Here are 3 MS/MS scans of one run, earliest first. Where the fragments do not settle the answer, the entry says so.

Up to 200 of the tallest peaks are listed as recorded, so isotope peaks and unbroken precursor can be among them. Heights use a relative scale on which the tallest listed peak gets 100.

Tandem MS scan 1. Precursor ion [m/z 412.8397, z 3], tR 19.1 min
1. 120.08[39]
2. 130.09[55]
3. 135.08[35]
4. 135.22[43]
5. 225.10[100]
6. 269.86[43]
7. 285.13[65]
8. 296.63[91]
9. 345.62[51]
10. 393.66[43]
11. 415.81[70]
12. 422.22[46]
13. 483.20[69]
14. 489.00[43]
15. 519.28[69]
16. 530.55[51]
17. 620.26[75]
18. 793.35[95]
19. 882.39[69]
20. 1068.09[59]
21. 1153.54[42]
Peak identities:
- y4, 422.22
- y5 +P, 519.28
- b2 +HF, 285.13
- y1-NH3, 130.09
- b4-H3PO4, 483.20
- b5-H3PO4, 620.26
- immonium F, 120.08
Top candidate: HFS(+79.97)EHPSTSK, probability 0.90
Calculated mass: 1235.4972 Da
Backbone bonds with an ion: 3 of 9
Source protein: 17S U2 SnRNP complex component HTATSF1 (HTATSF1, O43719)
Taxon: Homo sapiens

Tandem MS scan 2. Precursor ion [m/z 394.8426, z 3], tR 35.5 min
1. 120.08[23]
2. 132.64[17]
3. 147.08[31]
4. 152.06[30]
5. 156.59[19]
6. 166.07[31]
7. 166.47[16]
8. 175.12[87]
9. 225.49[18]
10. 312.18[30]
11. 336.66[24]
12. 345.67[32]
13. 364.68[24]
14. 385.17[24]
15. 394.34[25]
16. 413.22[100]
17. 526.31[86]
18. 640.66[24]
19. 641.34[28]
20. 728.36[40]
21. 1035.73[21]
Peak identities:
- y1 +R, 175.12
- y2 +H, 312.18
- y2²⁺, 156.59
- y3 +T, 413.22
- y4 +L, 526.31
- y5 +D, 641.34
- y6 +S, 728.36
- y6²⁺, 364.68
Top candidate: SS(+79.97)SLSDLTHR, probability 0.45; S(+79.97)SSLSDLTHR, probability 0.25; SSS(+79.97)LSDLTHR, probability 0.25
Same sequence; the site is what is uncertain.
Source protein: Early estrogen-induced gene 1 protein (EEIG1, Q5T9C2)
Taxon: Homo sapiens

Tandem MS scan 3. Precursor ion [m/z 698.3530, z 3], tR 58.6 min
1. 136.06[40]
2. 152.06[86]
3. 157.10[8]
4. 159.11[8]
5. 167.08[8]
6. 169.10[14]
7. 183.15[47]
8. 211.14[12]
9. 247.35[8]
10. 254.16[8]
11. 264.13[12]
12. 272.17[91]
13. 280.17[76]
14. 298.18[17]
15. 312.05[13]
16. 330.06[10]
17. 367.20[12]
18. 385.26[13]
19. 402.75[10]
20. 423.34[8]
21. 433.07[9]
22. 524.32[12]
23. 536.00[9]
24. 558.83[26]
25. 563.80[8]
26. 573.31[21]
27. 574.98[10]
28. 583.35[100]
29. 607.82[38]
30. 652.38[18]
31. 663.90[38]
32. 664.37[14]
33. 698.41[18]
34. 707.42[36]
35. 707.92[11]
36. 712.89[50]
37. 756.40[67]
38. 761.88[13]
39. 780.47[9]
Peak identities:
- y2 +PR, 272.17
- y3 +I, 385.26
- y5 +PT, 583.35
- y10²⁺, 573.31
- y13²⁺ +PLS(+79.97), 761.88
- y2-H2O, 254.16
- y6-H3PO4, 652.38
- y7-H3PO4, 780.47
- y10-H3PO4²⁺, 524.32
- y11-H3PO4²⁺, 607.82
- y13-H3PO4²⁺, 712.89
- y14-H3PO4²⁺, 756.40
- b2-H2O, 169.10
- a2, 159.11
- int(PL-CO), 183.15
- int(PL), 211.14
- int(SPL-H2O), 280.17
- int(SPL), 298.18
Top candidate: VSSPLSPLS(+79.97)PGIKS(+79.97)PTIPR, probability 0.99
Calculated mass: 2092.0371 Da
Backbone bonds with an ion: 5 of 18
Source protein: CTTNBP2 N-terminal-like protein (CTTNBP2NL, Q9P2B4)
Taxon: Homo sapiens

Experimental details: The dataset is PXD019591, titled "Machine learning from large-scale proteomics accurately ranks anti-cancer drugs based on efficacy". Source species: Homo sapiens. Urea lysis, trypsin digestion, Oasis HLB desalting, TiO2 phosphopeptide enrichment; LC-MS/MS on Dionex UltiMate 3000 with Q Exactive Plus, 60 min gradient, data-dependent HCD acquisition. The enzyme used for digestion was trypsin. Acquisition was done on Q Exactive Plus.